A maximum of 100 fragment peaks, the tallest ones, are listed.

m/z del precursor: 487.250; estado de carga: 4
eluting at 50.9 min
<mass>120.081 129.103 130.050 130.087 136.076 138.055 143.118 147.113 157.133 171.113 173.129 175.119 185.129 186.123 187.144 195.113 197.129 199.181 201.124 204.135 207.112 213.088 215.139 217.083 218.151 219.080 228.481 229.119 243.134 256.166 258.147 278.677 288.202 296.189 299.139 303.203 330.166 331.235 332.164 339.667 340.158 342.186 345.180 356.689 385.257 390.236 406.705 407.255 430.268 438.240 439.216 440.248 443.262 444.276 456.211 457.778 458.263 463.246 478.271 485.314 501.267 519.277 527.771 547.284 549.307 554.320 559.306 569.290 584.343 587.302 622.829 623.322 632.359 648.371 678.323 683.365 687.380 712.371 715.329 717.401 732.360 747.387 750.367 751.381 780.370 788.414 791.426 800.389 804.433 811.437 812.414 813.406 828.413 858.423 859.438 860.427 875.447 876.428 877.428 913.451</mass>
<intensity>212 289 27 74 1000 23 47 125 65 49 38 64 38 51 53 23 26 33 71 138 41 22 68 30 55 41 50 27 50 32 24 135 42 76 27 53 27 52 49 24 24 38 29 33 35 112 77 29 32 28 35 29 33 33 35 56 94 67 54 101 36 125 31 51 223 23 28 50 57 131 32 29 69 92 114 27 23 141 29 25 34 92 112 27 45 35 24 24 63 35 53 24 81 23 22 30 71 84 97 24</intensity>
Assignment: LRHFEELETIMDREK - near certain, 99%
Calculated mass: 1944.9727 Da
Matched intensity: 20%
Cleavages seen: 9 of 14
Observed mass: 1944.971 Da
Peaks accounted for: 147.113 = y1, 547.284 = y4, 678.323 = y5, 339.667 = y5++, 407.255 = b3, 554.320 = b4, 683.365 = b5, 342.186 = b5++, 812.414 = b6, 406.705 = b6++, 463.246 = b7++, 527.771 = b8++, 129.103 = y1-H2O, 130.087 = y1-NH3, 258.147 = y2-H2O, 623.322 = y10-H2O++, 569.290 = b9-H2O++, 120.081 = imm F
Another precursor seems to contribute: KSEIEYYAM(ox)LAK (3+), giving 218.151 = y2, 331.235 = y3, 345.180 = b3, 458.263 = b4, 478.271 = y4, 549.307 = y5, 587.302 = b5, 712.371 = y6, 750.367 = b6

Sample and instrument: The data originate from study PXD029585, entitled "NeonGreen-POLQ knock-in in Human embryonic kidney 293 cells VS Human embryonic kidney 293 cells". Organism of origin: Homo sapiens. Recorded for this sample: strain: HEK-293T; material: nuclear extract; extract: mNeonGreen-Trap immunoprecipitation. Digestion protease: trypsin. MS instrument: Orbitrap Exploris 480 | fragmentation: HCD.